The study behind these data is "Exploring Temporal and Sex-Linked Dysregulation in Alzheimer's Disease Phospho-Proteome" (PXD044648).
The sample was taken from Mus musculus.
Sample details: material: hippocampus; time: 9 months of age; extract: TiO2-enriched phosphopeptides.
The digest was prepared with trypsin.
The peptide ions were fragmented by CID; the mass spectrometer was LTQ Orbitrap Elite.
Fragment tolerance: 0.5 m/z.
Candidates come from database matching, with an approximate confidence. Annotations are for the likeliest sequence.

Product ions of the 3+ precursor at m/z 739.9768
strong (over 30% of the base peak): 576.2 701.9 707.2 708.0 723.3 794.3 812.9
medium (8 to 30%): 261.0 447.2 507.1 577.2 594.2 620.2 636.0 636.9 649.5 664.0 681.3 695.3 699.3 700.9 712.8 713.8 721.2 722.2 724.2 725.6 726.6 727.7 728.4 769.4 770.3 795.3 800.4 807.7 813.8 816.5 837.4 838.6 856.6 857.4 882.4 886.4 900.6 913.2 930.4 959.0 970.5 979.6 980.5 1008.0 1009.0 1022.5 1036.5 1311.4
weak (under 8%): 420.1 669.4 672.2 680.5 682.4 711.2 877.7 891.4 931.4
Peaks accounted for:
* 261.0 = y3 +GGK
* 447.2 = y4 +W
* 723.3 = y6 +M[+15.9949]E
* 794.3 = y7 +A
* 1022.5 = y9 +DL
* 725.6 = y13^2
* 769.4 = y14^2 +S
* 812.9 = y15^2 +S
* 913.2 = y17^2 +SL
* 594.2 = b5
* 681.3 = b6 +S
* 1311.4 = b12
* 712.8 = b13^2 +L
* 886.4 = b16^2 +AM[+15.9949]E
* 979.6 = b17^2 +W
* 1008.0 = b18^2 +G
* 1036.5 = b19^2 +G
* 664.0 = b13-H3PO4^2
* 699.3 = b14-H3PO4^2
* 837.4 = b16-H3PO4^2
* 930.4 = b17-H3PO4^2
* 970.5 = b17-H2O^2
* 959.0 = b18-H3PO4^2
* 576.2 = y5 or y10^2
* 707.2 = precursor-H3PO4^3
* 724.2 = y6 iso1
* 795.3 = y7 iso1
Best candidate: S[+79.9663]PESLSSPAMEDLAM[+15.9949]EWGGK
ID confidence: 90%
Competing matches: SPES[+79.9663]LSSPAMEDLAM[+15.9949]EWGGK, probability 10%
These differ only in where the modification sits.
Modifications: phosphorylation on S1 and oxidation on M15; Monoisotopic mass: 2216.9007 Da; Error: +3.5 ppm; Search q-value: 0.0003; From protein: Microtubule-associated protein 1A (Map1a, Q9QYR6); Protein positions: 1310-1329; Protein's organism: Mus musculus; Precursor neutral mass: 2216.909 Da